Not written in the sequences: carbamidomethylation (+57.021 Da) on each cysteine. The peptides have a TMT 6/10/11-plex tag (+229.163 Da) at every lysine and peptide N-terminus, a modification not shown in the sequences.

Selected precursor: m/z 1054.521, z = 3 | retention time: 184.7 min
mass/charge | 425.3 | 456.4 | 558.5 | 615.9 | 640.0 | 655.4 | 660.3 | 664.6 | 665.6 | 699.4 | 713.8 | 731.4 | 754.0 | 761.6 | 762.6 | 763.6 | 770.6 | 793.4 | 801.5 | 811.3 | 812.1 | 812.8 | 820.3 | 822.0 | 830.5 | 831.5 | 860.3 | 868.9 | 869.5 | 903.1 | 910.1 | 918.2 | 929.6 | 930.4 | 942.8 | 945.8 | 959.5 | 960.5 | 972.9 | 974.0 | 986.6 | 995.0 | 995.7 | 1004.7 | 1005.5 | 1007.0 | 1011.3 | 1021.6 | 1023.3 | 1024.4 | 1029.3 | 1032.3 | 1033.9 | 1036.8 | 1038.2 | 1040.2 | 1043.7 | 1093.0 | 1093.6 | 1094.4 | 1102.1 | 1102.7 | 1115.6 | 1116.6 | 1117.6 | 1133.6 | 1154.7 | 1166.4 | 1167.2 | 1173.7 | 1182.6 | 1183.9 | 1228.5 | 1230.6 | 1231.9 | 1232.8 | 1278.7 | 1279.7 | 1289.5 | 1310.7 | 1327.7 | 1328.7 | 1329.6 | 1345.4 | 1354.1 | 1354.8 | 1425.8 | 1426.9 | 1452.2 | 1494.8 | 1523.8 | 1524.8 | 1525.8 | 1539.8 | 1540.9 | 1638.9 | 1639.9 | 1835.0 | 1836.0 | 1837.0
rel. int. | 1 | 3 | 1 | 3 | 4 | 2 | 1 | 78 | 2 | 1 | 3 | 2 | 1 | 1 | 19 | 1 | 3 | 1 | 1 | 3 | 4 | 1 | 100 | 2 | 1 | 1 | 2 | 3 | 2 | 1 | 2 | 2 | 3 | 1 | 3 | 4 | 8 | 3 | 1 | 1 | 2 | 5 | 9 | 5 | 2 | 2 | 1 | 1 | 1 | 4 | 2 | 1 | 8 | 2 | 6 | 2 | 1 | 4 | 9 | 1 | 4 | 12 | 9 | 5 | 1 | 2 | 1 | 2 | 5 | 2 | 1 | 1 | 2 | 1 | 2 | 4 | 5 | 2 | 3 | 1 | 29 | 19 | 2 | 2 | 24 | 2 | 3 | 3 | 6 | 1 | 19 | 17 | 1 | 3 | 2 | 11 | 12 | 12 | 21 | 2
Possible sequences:
1. LLSQEEGEYFNVPVPPEGSEANEELR - 99%
Elemental formula: C136[13C]4H214N33[15N]O49
Share of listed intensity explained: 64%
Protein's organism: Homo sapiens
Order taken from the database: L1-L2, S3-E6, G7-E8, P16-R26
Matched peaks: y11++ 615.9 | y12 1327.7 | y12++ 664.6 | y13++ 713.8 | y14 1523.8 | y14++ 762.6 | y15++ 812.1 | y17++ 942.8 | y24++ 1354.1 | b2 456.4 | b6 929.6 | b8 1115.6 | b9 1278.7 | b10 1425.8 | b11 1539.8 | b12 1638.9 | b12++ 820.3 | b14 1835.0 | b14++ 918.2 | b8 iso1 1116.6 | b9 iso1 1279.7 | y12 iso1 1328.7 | y14 iso1 1524.8 | b11 iso1 1540.9 | b12 iso1 1639.9

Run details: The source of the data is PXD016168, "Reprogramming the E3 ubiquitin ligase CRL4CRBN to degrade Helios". Derived from Homo sapiens. Sample conditions: run type: fraction series; strain: Jurkat; material: cells; health: T-cell acute lymphoblastic leukemia cell line; time: 4 hours; tmt channels: vehicle (DMSO) x3, ALV1 1 µM, ALV2 1 µM; fraction: 24. Digestion: trypsin. Spectra were acquired by CID fragmentation; the instrument was Orbitrap Fusion Lumos. Fragment m/z values are accurate only to about 0.5.